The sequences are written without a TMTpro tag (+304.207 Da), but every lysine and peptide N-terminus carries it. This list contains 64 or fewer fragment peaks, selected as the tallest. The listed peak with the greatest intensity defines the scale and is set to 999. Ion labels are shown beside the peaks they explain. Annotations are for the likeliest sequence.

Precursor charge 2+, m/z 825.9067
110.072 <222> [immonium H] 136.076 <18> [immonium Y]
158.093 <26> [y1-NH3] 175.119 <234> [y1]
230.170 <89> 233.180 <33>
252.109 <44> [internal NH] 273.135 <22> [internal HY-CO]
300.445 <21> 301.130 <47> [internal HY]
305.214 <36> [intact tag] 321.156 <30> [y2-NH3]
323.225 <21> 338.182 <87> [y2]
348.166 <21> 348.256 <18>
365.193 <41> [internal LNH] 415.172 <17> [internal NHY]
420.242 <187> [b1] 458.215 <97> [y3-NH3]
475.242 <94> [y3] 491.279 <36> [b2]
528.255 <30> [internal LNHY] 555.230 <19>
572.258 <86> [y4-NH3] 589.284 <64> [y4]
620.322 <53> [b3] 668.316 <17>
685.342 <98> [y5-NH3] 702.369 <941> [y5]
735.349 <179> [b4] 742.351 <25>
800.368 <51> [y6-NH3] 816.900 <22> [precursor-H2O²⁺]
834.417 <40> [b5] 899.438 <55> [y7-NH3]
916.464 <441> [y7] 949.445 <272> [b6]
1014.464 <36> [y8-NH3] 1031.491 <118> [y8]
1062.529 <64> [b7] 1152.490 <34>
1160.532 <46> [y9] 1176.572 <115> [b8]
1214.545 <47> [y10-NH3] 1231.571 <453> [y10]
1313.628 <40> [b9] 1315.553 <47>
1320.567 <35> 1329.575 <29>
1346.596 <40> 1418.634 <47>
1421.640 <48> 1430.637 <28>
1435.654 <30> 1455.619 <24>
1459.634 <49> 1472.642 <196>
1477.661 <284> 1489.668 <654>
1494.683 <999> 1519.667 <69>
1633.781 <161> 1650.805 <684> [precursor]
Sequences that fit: {"DAEDVDLNHYR": "near certain, 99%"}
Precursor mass error: +1.1 ppm
Bonds covered: 10 of 10
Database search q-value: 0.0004
Protein: Protein phosphatase 1 regulatory subunit 7 (PPP1R7, Q15435)
Measured neutral mass: 1649.799 Da

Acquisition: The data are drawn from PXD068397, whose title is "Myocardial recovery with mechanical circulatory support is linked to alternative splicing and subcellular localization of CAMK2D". The sample derives from Homo sapiens. Cleavage enzyme: trypsin. Source instrument: Q Exactive HF-X. Charge deconvolution was applied to those fragments whose charge was readable.